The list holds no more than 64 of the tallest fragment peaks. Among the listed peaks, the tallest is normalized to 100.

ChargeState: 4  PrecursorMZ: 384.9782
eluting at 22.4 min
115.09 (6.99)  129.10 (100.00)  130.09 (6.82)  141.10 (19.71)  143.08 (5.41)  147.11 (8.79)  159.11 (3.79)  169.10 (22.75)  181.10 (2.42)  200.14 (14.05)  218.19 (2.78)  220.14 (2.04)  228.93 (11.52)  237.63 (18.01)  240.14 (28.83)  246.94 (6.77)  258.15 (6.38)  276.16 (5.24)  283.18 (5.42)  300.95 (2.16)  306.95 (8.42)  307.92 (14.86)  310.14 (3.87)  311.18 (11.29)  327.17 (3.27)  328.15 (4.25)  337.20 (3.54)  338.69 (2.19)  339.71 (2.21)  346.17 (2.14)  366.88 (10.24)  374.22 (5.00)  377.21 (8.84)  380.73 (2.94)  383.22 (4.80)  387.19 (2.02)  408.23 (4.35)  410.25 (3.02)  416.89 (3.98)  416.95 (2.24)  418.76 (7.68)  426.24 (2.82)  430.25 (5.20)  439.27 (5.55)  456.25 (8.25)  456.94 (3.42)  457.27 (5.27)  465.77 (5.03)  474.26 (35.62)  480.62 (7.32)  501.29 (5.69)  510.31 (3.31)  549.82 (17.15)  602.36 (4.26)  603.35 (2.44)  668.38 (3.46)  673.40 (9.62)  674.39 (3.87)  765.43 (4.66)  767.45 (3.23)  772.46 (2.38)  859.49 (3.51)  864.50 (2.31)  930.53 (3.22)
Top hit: PAAAKPAASVAKPTEK (confidence 99%)
Monoisotopic mass: 1535.8671 Da
Error: +10.7 ppm
Share of listed intensity explained: 81%
Cleavages seen: 15 of 15
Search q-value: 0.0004
Protein match: Small ribosomal subunit protein bS16 (rpsP, A0A9Q3XUV9)
Position in protein: 92-107
Protein's organism: Leuconostoc gasicomitatum
Measured neutral mass: 1535.884 Da
Residues the ladder does not order: none
Assignments: 129.10 is y1-H2O+, 474.26 is y4+, 240.14 is b3+, 169.10 is b2+, 141.10 is a2+, 237.63 is y4++, 549.82 is y11++, 200.14 is int AK, 311.18 is b4+, 366.88 is y11+++, 673.40 is y6+, 377.21 is y3+, 147.11 is y1+, 456.25 is y4-H2O+, 480.62 is y15+++, 115.09 is int AA-CO, 130.09 is y1-NH3+, 258.15 is y2-H2O+, 501.29 is y10++, 439.27 is b5+, 283.18 is a4+, 143.08 is int AA, 276.16 is y2+, 430.25 is y8++, 465.77 is y9++, 374.22 is b9-H2O++, 383.22 is b9++, 765.43 is b9+, 602.36 is y5+, 328.15 is int PTE, 310.14 is int PTE-H2O, 337.20 is y6++, 859.49 is y8+, 456.94 is y14+++, 327.17 is int PAAS, 930.53 is y9+, 380.73 is prec-NH3++++, 426.24 is int PAASV, 772.46 is y7+, 864.50 is b10+, 339.71 is b8++, 220.14 is b5++

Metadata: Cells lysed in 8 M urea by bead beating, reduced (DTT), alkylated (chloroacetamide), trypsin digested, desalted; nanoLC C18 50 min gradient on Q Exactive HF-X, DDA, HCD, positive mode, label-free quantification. Sample conditions: material: bacterial cells; medium: meat simulation medium; time: exponential growth phase. Enzyme used for proteolysis: trypsin. Acquired on Q Exactive HF-X with HCD.